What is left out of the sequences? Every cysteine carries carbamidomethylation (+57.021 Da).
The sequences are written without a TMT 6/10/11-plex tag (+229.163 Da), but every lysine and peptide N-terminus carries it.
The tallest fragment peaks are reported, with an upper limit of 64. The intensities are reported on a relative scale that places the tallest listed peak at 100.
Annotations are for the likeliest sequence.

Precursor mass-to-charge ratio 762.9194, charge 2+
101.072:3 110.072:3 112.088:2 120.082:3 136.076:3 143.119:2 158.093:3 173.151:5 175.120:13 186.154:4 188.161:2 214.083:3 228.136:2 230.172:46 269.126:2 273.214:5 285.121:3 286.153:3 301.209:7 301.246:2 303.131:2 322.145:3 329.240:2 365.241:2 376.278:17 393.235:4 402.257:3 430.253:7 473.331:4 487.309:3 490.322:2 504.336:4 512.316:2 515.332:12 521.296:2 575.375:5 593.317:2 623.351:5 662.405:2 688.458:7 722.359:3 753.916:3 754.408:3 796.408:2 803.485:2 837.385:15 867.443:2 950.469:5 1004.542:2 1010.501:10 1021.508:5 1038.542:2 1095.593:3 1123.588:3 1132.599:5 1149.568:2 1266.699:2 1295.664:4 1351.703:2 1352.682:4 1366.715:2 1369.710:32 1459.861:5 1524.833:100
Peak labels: 101.07 -> Q immonium, 112.09 -> R-NH3 immonium, 136.08 -> Y immonium, 158.09 -> y1-NH3+, 175.12 -> y1+, 230.17 -> tag ion, 286.15 -> y2-NH3+, 365.24 -> a1+, 393.24 -> b1+, 515.33 -> y4+, 521.30 -> b3+, 753.92 -> prec-H2O++, 754.41 -> prec-NH3++, 796.41 -> b6+, 1004.54 -> y9+, 1010.50 -> b8+, 1095.59 -> a9+, 1123.59 -> b9+, 1132.60 -> y11+, 1524.83 -> prec+
Call: YGASTSVDLVQR
Estimated confidence: 90%
Alternatives: none found
Formula: C63[13C]4H110N17[15N]O22 | Monoisotopic mass: 1523.8147 Da | Error: +6.3 ppm | Bonds covered: 6 of 11 | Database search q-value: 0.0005 | Species: Cupriavidus necator | Precursor neutral mass: 1523.824 Da

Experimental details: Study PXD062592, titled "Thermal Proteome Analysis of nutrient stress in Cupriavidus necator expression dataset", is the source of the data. Species of origin: Cupriavidus necator H16. Proteolysis: trypsin. The spectra were recorded on Q Exactive. These are deconvoluted peaks, so an ion of higher charge, the precursor included, can appear at its 1+ m/z.